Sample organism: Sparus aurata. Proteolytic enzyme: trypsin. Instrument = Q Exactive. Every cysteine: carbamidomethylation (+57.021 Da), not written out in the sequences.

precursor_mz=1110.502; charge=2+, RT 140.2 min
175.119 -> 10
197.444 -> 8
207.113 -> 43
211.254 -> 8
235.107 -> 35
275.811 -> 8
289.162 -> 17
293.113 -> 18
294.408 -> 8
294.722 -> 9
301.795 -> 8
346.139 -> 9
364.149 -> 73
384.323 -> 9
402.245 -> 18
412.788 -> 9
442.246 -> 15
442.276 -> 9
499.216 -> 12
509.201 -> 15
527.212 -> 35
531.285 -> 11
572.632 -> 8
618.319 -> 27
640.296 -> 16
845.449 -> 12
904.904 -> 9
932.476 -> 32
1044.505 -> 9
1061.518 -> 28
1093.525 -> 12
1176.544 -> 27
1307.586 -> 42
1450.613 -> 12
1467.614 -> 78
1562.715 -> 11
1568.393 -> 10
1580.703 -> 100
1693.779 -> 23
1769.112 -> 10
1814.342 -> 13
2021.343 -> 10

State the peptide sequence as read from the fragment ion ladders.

The neutral mass is 2218.989 Da for the 2+ precursor at m/z 1110.502.

y fragments, read from the C-terminus, starting with one water and one proton (19.018):
y1 175.119: +156.101 = R
y2 289.162: +114.043 = N
y3 402.245: +113.083 = L/I
y4 531.285: +129.040 = E
y5 618.319: +87.034 = S
y7 845.449: +227.130 = a gap that fits A + R, or L/I + N, or Q + V (order open)
y8 932.476: +87.027 = S
y9 1061.518: +129.042 = E
y10 1176.544: +115.026 = D
y11 1307.586: +131.042 = M
y12 1467.614: +160.028 = C(+57.02)
y13 1580.703: +113.089 = L/I
y14 1693.779: +113.076 = L/I
How far from the last y ion to MH+? 526.22 = a stretch that the mass alone does not identify

The b series is read from the N-terminus and starts from a proton (1.007):
b2 235.107: +234.100 = a gap that fits A + Y, or F + S, or H + P (order open)
b3 364.149: +129.042 = E
b4 527.212: +163.063 = Y
b5 640.296: +113.084 = L/I

Putting the steps together: <234.100>EYLLCMDES<227.130>SELNR. This is not a full sequence. L stands for leucine or isoleucine, which have the same mass.

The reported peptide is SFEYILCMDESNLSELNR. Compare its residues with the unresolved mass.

SF accounts for the 234.100 gap (calc. 234.100).
NL accounts for the 227.130 gap (calc. 227.127).
The peptide's calculated mass is 2218.987 Da.

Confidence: firm
What each peak is:
  175.12 y1
  289.16 y2
  402.25 y3
  531.29 y4
  618.32 y5
  845.45 y7
  932.48 y8
  1061.52 y9
  1176.54 y10
  1307.59 y11
  1467.61 y12
  1580.70 y13
  1693.78 y14
  235.11 b2
  364.15 b3
  527.21 b4
  640.30 b5
  346.14 b3-H2O
  509.20 b4-H2O
  207.11 a2
  499.22 a4
  293.11 int EY